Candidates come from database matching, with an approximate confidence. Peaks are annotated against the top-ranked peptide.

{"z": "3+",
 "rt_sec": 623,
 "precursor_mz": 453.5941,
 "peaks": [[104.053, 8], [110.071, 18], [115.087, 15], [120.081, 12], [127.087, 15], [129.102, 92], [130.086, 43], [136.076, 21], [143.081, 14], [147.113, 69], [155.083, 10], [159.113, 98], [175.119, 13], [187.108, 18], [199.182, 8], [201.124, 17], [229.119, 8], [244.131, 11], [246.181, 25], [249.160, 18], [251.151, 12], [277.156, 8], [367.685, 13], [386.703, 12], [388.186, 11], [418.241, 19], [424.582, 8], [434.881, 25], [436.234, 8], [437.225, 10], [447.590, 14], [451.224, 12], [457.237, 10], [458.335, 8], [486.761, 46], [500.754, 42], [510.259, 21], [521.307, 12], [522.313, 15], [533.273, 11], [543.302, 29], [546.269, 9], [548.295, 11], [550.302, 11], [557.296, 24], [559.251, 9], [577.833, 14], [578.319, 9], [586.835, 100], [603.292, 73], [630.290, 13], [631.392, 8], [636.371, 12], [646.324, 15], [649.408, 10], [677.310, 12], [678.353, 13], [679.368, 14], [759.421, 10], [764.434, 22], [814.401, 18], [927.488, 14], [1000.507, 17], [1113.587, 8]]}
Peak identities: 147.11 y_1+ +K, 246.18 y_2+ +V, 458.34 y_4+ +VI, 759.42 y_7+ +GDE, 522.31 y_9++ +RK, 586.84 y_10++ +E, 636.37 y_11++ +V, 424.58 y_11+++, 187.11 b_2+ +SV, 386.70 b_7++, 451.22 b_8++ +E, 1000.51 b_9+ +V, 500.75 b_9++, 1113.59 b_10+ +I, 557.30 b_10++, 129.10 y_1-H2O+, 130.09 y_1-NH3+, 577.83 y_10-H2O++, 578.32 y_10-NH3++, 548.30 b_10-H2O++, 159.11 a_2+, 447.59 parent-H2O+++, 201.12 internal VE-CO, 229.12 internal VE
Best candidate: SVERKGDEVIVK (99%)
Elemental formula: C58H103N17O20 | Calculated mass: 1357.7565 Da | Error: +2.9 ppm | Intensity explained: 52% | Cleavages seen: 9 of 11 | Protein match: Dihydrolipoyl dehydrogenase (Celly_3023, F0RCV8) | Neutral mass: 1357.760 Da | Residues whose order the peaks leave open: R4-K5, G6-D7

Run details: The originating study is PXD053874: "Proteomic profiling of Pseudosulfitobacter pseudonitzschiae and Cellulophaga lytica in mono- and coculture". Species in the dataset: Cellulophaga lytica and Pseudosulfitobacter pseudonitzschiae. Sample details: material: cells from agar colonies; medium: RMAR agar (1.2% agar). Proteins were cut into peptides with trypsin. Instrument: Orbitrap Exploris 480 (fragmentation by HCD).